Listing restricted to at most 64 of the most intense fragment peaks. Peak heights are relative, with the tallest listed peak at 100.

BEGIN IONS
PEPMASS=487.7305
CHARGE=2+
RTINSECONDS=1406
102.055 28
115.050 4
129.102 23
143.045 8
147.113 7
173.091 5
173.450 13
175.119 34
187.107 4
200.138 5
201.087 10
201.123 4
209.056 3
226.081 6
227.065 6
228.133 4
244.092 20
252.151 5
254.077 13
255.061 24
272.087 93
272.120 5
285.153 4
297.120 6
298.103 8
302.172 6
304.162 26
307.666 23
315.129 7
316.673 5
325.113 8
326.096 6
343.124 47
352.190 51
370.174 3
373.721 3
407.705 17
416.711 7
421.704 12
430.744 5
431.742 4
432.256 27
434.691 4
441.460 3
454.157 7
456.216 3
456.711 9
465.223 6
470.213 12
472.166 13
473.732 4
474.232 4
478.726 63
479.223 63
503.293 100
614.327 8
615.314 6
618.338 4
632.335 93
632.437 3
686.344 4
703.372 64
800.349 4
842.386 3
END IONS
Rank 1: (+27.99)-NEAEAKER
Probability: 0.75
Peak identities:
102.055  E immonium
115.050  a1
143.045  b1
173.091  int. EA-CO
175.119  y1
200.138  int. AK
201.087  int. EA
244.092  a2
252.151  y4^2
254.077  b2-H2O
255.061  b2-NH3
272.087  b2
304.162  y2
307.666  y5-H2O^2
315.129  a3
316.673  y5^2
325.113  b3-H2O
326.096  b3-NH3
343.124  b3
352.190  y6^2
407.705  y7-H2O^2
416.711  y7^2
432.256  y3
454.157  b4-H2O
472.166  b4
478.726  prec-H2O^2
479.223  prec-H2O^2+i
503.293  y4
614.327  y5-H2O
615.314  y5-NH3
632.335  y5
686.344  y6-NH3
703.372  y6

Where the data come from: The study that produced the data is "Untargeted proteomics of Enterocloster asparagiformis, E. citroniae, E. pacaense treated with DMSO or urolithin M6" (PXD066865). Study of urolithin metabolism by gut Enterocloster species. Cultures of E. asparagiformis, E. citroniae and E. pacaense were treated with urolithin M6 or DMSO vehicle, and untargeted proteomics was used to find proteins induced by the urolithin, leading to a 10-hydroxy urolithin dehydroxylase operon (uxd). Sample conditions: material: cell lysate; treatment: vehicle (DMSO); time: 4 h. Cleavage enzyme: trypsin. These spectra were measured on Orbitrap Fusion.